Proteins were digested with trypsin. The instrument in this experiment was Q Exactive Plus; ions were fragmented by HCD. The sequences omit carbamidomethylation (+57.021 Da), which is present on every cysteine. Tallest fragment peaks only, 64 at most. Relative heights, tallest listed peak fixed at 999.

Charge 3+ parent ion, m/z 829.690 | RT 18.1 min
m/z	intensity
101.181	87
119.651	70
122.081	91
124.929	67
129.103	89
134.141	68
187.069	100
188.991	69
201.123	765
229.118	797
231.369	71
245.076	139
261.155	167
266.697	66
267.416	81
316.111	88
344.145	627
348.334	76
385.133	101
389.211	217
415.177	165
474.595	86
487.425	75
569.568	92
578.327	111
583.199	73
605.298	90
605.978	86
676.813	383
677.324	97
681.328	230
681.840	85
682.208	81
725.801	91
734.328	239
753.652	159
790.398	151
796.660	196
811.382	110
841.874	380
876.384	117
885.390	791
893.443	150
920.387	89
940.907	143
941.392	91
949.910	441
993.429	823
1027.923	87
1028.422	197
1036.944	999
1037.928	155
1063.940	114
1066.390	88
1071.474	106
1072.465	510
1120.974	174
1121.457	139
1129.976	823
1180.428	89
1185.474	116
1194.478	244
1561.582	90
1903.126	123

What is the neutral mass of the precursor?
2486.048 Da, from (m/z − 1.00728) × 3.

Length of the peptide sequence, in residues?
Peptide length = 26 residues.

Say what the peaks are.
261.155: y2; 389.211: y4; 790.398: y9; 676.813: y15(2+); 734.328: y16(2+); 841.874: y18(2+); 885.390: y19(2+); 949.910: y20(2+); 993.429: y21(2+); 1036.944: y22(2+); 1072.465: y23(2+); 1129.976: y24(2+); 753.652: y24(3+); 229.118: b2; 344.145: b3; 415.177: b4; 129.103: y1-H2O; 876.384: y19-H2O(2+); 940.907: y20-H2O(2+); 941.392: y20-NH3(2+); 1028.422: y22-NH3(2+); 1063.940: y23-NH3(2+); 1120.974: y24-H2O(2+); 1121.457: y24-NH3(2+); 201.123: a2; 187.069: internal-DA; 245.076: internal-ED; 316.111: internal-EDA

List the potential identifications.
VEDASSESSQDGSHSGHGSGSLGANK
Reliability: secure, 99%